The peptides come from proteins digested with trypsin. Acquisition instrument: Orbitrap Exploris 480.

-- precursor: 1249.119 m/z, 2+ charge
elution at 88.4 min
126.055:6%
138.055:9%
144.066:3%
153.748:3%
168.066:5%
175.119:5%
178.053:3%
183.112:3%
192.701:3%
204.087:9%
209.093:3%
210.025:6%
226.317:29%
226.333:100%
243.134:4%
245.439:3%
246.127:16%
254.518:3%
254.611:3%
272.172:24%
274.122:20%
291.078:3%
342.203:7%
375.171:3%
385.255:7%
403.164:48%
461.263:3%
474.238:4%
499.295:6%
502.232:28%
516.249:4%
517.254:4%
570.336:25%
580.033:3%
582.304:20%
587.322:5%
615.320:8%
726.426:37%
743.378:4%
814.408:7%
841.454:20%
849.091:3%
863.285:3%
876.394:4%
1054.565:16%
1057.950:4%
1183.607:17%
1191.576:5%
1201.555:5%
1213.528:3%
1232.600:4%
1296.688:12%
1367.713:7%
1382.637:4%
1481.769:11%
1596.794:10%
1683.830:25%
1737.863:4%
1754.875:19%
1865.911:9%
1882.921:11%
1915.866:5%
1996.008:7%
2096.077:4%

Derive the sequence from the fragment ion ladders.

Precursor m/z 1249.119 at 2+ works out to 2496.223 Da neutral mass.

y ions: C-terminus first, starting mass water plus a proton (19.018):
y1 175.119: +156.101 = R
y2 272.172: +97.053 = P
y3 385.255: +113.083 = L/I
y4 499.295: +114.040 = N
y5 570.336: +71.041 = A
y ion 726.426: +156.090 = possibly R, or G + V
y ion 841.454: +115.028 = D
y ion 1054.565: +213.111 = possibly G + R, or N + V
y ion 1183.607: +129.042 = E
y ion 1296.688: +113.081 = L/I
y ion 1367.713: +71.025 = A
y ion 1481.769: +114.056 = N
y ion 1596.794: +115.025 = D
y ion 1683.830: +87.036 = S
y ion 1754.875: +71.045 = A
y ion 1882.921: +128.046 = Q
y ion 1996.008: +113.087 = L/I
From the last y ion to the intact peptide (MH+): 501.22 = a gap that this step does not resolve

Starting from a proton (1.007), the b series reads from the N-terminus:
b2 274.122: +273.115 = possibly C(+57.02) + L/I, or S + W
b3 403.164: +129.042 = E
b4 502.232: +99.068 = V
b5 615.320: +113.088 = L/I
b6 743.378: +128.058 = Q
b7 814.408: +71.030 = A
b ion 1201.555: +387.147 = a gap that this step does not resolve

These singly charged ions give only part of the sequence: <gap 273.115>EVLQASDNALE<gap 213.111>D<gap 156.090>ANLPR. Each L may be isoleucine.

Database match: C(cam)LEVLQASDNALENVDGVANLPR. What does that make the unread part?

273.115 = C(cam)L (calculated 273.115)
213.111 = NV (calculated 213.111)
156.090 = GV (calculated 156.090)
Whole peptide: calculated 2496.228 Da, measured 2496.223.

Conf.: 99%
What each peak is: [(175.119, "y1"), (243.134, "int. LE"), (246.127, "a2"), (272.172, "y2"), (274.122, "b2"), (342.203, "int. LEV"), (375.171, "a3"), (385.255, "y3"), (403.164, "b3"), (474.238, "a4"), (499.295, "y4"), (502.232, "b4"), (570.336, "y5"), (587.322, "a5"), (615.320, "b5"), (726.426, "y7"), (743.378, "b6"), (814.408, "b7"), (841.454, "y8"), (1054.565, "y10"), (1183.607, "y11"), (1201.555, "b11"), (1296.688, "y12"), (1367.713, "y13"), (1481.769, "y14"), (1596.794, "y15"), (1683.830, "y16"), (1754.875, "y17"), (1865.911, "y18-NH3"), (1882.921, "y18"), (1996.008, "y19")]